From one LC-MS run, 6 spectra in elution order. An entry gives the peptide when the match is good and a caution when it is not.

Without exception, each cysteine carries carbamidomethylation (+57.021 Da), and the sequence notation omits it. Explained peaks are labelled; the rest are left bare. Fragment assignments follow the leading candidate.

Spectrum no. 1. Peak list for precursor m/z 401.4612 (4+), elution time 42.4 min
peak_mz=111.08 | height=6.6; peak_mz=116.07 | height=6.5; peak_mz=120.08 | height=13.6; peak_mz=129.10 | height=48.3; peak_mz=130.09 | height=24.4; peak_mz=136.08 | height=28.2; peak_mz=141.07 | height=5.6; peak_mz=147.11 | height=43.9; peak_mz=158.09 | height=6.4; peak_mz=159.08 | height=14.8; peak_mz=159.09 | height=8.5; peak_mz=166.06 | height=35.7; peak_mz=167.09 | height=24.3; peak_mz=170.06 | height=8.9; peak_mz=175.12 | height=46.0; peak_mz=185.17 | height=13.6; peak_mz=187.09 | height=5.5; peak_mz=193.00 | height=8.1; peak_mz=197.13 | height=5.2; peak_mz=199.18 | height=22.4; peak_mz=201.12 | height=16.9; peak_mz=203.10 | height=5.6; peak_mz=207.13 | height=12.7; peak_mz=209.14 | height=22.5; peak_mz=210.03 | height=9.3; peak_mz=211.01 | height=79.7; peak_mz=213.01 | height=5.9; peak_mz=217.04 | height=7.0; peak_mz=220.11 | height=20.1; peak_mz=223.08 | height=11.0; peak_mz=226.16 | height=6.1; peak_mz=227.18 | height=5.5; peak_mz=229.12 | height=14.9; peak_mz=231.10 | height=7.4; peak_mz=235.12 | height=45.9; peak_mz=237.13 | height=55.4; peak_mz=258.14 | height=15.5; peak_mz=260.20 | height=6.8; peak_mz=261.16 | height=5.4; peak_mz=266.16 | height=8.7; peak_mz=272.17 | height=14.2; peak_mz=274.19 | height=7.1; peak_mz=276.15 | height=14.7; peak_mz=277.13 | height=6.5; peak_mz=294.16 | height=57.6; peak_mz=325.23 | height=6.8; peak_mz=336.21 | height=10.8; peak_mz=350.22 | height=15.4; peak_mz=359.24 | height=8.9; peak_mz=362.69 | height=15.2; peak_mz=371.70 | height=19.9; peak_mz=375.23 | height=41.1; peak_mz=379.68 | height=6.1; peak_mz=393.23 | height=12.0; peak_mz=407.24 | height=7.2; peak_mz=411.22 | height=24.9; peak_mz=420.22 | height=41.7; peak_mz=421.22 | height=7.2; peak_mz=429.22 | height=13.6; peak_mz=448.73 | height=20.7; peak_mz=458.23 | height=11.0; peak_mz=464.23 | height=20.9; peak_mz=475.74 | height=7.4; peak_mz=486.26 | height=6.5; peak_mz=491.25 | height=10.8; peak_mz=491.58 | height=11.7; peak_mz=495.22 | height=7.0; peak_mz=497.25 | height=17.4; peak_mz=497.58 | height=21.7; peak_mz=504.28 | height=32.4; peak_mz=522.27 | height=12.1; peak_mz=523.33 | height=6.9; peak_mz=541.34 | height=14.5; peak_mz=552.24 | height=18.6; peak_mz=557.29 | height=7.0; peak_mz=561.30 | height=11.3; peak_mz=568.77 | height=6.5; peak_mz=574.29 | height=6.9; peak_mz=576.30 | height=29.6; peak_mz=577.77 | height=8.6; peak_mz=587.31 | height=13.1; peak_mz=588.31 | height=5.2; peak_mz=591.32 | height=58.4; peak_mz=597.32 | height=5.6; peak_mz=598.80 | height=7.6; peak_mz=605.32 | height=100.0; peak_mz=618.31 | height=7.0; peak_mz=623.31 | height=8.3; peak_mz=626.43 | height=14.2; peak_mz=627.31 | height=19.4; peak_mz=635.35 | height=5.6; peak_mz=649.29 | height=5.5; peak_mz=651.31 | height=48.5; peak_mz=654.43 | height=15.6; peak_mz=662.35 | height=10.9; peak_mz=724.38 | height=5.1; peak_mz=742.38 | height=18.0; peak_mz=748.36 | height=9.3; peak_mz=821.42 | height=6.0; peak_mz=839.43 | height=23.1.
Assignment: unidentified
Precursor neutral mass: 1601.816 Da

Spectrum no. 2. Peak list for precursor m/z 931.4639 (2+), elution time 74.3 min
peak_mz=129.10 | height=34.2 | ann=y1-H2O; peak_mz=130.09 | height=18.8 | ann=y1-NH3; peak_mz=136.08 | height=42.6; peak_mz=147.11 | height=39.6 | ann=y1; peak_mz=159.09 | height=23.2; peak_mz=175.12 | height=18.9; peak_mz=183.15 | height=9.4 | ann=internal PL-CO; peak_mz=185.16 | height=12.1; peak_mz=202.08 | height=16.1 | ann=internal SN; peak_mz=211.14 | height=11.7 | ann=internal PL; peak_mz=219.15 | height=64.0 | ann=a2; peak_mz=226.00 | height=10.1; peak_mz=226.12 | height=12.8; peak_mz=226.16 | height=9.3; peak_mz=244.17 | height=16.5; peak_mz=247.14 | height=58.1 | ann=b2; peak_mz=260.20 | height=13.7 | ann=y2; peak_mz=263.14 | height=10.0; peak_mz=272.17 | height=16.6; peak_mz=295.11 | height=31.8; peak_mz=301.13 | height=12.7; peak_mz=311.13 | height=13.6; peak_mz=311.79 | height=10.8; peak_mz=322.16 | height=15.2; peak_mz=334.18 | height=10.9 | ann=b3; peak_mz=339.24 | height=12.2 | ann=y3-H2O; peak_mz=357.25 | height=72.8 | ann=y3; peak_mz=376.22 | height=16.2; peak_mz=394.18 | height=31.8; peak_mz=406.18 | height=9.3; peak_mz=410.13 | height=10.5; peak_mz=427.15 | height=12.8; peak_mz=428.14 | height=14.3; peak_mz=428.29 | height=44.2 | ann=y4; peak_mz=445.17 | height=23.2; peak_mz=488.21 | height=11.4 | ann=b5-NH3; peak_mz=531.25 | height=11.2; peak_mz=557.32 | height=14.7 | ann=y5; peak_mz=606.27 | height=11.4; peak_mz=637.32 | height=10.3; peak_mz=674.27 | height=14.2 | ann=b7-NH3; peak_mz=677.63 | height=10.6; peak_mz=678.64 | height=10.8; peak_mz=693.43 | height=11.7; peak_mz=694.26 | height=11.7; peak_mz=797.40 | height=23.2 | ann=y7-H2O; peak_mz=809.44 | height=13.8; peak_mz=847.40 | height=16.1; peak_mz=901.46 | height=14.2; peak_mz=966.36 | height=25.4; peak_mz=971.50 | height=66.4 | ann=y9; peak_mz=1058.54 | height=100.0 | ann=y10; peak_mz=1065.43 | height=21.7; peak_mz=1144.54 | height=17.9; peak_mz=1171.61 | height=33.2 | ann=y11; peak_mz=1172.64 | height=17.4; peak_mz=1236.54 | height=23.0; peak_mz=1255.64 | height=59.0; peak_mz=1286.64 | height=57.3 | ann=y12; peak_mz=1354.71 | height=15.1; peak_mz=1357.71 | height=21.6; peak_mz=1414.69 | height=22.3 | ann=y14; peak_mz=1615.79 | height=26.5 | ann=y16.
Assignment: VFSNGADLSGVT(fo)EEAPLK
Certainty: 0.85
Could also be: other 0.15
Elemental formula: C81H128N20O30; From protein: Alpha-1-antitrypsin (SERPINA1, P01009); Precursor neutral mass: 1860.913 Da

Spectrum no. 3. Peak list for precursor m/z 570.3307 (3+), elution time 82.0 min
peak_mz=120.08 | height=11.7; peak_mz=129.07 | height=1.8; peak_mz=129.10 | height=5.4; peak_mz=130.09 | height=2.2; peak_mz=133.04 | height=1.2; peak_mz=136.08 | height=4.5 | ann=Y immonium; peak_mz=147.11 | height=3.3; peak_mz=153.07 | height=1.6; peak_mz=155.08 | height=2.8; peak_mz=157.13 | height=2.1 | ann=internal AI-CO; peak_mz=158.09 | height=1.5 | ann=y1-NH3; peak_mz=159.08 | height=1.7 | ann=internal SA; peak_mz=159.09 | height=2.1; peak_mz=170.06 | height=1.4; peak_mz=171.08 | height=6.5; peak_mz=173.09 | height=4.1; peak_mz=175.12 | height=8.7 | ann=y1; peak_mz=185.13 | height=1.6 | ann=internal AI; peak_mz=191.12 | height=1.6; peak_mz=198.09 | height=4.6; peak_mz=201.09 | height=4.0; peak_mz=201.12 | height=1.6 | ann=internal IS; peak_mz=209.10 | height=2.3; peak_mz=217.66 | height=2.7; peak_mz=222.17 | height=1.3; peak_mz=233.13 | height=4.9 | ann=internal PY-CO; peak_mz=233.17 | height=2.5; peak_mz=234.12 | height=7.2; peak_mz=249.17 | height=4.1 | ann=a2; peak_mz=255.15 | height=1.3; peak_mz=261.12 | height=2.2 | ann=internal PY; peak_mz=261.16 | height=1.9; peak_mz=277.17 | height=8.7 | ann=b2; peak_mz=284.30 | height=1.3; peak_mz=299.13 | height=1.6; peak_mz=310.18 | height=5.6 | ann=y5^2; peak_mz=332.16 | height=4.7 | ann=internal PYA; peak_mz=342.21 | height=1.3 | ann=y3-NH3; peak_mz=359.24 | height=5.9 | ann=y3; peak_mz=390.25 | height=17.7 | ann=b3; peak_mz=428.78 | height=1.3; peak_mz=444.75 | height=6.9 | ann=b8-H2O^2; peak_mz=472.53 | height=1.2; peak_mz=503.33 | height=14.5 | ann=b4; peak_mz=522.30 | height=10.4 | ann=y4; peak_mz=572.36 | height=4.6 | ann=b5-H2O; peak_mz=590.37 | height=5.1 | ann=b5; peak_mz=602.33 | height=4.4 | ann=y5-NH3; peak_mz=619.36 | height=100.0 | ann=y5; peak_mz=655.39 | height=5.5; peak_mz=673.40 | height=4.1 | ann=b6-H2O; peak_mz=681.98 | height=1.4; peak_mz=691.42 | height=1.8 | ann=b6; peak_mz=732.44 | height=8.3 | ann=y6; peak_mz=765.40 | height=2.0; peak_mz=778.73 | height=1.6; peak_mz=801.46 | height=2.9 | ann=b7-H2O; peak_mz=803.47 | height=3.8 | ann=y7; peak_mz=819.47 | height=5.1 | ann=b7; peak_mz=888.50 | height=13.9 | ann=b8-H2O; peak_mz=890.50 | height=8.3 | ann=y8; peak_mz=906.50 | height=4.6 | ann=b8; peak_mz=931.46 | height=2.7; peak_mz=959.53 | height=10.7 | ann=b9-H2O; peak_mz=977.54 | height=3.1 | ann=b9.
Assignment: (+26)-IHLISTQSAIPYALR
Certainty: 0.85
Could also be: other 0.15
From protein: Fibrinogen gamma chain (FGG, P02679); Precursor neutral mass: 1707.970 Da

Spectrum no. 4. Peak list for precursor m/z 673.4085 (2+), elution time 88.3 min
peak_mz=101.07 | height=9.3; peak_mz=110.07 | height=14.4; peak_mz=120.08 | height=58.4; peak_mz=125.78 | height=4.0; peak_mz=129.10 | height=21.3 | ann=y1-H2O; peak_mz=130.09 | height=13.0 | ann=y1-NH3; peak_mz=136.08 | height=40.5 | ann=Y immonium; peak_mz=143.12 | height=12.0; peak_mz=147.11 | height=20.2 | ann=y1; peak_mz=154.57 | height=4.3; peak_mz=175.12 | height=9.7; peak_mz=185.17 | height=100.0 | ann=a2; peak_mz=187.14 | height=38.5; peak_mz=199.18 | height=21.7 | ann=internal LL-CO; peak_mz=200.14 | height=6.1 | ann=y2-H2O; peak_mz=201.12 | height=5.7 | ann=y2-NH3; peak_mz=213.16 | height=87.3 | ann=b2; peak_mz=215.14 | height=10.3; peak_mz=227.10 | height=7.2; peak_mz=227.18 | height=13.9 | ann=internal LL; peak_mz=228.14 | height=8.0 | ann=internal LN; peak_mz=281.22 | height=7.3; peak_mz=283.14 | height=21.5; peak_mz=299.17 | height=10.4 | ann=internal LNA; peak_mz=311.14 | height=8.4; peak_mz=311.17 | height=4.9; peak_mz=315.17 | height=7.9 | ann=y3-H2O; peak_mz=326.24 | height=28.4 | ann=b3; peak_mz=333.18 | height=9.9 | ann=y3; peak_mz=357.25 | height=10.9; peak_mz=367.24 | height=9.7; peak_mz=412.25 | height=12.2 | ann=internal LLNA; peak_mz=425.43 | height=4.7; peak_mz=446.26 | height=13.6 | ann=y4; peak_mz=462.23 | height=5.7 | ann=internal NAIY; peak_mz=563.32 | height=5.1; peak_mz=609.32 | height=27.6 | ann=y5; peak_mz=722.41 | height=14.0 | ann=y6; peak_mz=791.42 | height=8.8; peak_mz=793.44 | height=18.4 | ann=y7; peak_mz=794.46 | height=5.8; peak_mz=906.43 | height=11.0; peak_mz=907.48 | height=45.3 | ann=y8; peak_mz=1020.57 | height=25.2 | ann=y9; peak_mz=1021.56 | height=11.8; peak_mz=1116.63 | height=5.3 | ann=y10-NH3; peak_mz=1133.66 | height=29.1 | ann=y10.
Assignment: LVLLNAIYLS(fo)AK
Certainty: 0.90
Elemental formula: C64H108N14O17; From protein: Plasma protease C1 inhibitor (SERPING1, P05155); Precursor neutral mass: 1344.802 Da

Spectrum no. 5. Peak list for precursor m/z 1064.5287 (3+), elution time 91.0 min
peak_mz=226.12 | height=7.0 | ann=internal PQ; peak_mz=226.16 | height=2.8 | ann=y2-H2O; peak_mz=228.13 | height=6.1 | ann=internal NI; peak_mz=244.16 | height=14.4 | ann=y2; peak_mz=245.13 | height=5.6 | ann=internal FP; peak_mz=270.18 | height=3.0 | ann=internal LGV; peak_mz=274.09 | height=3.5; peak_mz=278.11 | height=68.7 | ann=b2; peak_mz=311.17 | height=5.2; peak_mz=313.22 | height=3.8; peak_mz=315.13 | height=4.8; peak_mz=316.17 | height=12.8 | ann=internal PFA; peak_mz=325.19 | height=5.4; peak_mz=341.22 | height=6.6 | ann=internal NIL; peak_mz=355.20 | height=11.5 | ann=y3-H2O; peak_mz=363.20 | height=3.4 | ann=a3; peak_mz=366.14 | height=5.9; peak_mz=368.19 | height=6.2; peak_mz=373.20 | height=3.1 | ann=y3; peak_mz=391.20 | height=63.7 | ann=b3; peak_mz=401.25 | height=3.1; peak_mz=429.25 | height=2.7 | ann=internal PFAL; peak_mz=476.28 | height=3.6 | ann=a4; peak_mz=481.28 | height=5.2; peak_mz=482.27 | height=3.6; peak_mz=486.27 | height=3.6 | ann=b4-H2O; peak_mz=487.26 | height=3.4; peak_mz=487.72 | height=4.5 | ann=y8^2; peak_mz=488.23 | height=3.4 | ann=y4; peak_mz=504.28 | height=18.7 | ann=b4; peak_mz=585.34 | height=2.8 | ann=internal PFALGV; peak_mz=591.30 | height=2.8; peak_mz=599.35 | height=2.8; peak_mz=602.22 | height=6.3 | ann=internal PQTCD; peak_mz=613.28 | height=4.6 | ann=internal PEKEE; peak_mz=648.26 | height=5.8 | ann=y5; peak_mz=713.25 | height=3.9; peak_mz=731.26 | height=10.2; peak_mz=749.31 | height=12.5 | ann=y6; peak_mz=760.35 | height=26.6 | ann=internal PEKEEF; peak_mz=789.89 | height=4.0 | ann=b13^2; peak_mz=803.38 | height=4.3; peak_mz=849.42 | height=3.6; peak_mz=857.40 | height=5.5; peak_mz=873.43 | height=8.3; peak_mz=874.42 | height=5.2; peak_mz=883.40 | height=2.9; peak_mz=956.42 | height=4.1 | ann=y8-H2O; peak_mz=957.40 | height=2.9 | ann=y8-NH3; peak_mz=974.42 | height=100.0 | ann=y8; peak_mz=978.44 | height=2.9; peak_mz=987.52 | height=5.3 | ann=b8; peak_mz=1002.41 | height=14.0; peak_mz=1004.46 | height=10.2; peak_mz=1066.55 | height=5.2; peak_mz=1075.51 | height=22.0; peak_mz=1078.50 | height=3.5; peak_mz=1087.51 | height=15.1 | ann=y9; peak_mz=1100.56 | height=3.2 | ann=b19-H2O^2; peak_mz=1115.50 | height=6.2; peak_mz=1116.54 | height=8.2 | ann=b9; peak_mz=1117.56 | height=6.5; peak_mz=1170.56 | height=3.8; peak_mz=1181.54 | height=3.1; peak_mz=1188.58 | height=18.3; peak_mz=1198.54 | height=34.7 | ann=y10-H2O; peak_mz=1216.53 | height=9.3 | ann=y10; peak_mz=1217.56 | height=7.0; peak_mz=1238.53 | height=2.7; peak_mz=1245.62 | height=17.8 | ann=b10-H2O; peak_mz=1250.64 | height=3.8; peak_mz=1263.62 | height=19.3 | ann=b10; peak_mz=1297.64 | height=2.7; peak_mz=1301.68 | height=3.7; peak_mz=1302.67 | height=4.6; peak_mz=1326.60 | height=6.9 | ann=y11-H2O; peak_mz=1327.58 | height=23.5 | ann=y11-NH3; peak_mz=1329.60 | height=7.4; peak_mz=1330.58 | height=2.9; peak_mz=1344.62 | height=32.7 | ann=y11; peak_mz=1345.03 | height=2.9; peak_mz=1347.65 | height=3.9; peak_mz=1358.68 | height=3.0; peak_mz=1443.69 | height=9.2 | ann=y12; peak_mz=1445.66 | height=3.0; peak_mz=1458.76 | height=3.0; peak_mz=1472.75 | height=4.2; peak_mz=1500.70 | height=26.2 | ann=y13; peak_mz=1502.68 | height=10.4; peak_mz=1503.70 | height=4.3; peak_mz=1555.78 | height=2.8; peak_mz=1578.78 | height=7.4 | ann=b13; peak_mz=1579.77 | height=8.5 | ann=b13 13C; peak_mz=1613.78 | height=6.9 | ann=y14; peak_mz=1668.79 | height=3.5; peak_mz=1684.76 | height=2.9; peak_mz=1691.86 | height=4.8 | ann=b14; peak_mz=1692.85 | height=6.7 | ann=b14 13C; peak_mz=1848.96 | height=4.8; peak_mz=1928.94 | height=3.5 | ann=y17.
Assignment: YNILPEKEEFPFALGVQT(fo)LPQTCDEPK
Certainty: 0.90
Elemental formula: C145H219N33O46S; From protein: Alpha-2-macroglobulin (A2M, P01023); Precursor neutral mass: 3190.564 Da

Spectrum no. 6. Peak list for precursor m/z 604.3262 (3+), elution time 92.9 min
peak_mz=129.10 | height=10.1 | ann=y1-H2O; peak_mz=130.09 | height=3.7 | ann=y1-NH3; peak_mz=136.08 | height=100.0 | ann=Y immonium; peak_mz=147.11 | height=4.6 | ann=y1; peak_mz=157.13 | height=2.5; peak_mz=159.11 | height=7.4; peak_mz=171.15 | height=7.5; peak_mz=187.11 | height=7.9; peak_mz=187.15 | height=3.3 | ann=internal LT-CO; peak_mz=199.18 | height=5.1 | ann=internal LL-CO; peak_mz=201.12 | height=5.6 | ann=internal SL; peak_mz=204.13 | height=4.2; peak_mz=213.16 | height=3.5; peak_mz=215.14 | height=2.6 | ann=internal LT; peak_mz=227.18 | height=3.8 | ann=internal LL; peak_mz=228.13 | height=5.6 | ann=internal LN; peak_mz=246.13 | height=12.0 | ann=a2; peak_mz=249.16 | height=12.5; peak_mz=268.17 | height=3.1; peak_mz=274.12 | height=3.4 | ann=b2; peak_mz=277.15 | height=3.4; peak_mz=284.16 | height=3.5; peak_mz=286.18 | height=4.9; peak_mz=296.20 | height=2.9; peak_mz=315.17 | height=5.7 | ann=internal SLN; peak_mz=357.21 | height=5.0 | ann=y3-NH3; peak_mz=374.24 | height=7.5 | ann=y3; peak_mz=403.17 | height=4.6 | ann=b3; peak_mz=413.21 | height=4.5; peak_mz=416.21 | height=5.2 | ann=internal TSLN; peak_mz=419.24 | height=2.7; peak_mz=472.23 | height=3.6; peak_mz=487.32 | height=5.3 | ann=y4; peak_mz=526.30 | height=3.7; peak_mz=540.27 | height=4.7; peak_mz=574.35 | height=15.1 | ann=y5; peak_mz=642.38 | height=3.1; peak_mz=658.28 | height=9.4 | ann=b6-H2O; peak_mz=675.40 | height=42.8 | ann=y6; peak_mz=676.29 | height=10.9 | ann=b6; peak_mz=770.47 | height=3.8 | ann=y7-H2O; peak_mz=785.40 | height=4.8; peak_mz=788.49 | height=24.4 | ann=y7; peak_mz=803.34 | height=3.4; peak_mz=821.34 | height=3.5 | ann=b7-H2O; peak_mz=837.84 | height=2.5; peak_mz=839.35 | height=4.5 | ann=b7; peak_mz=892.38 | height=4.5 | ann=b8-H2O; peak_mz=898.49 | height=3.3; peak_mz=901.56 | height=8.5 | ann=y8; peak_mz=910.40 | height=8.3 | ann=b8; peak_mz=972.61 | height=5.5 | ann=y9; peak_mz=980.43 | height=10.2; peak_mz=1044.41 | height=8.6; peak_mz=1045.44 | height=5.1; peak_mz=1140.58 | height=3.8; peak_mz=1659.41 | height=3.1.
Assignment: (carb)-MVETTAYALLTSLNLK
Certainty: 0.80
Could also be: other 0.20
Precursor neutral mass: 1809.957 Da

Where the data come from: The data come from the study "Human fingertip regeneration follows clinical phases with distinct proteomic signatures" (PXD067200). Sampled organism(s): Homo sapiens. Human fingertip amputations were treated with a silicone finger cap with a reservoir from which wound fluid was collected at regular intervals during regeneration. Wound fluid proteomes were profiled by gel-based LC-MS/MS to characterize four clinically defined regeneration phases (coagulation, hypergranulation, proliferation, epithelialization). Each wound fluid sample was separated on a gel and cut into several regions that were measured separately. Wound fluid proteins separated by gel; gel regions excised, reduced, alkylated, in-gel trypsin digested; retention time peptide standards spiked; nano-LC with trap column, 90 min gradient; Q Exactive HF data-dependent acquisition, label-free. Experimental condition: material: wound fluid; clinical group: fingertip amputation wound; treatment: silicone finger cap. Protein digestion was performed with trypsin. Spectra from Q Exactive HF.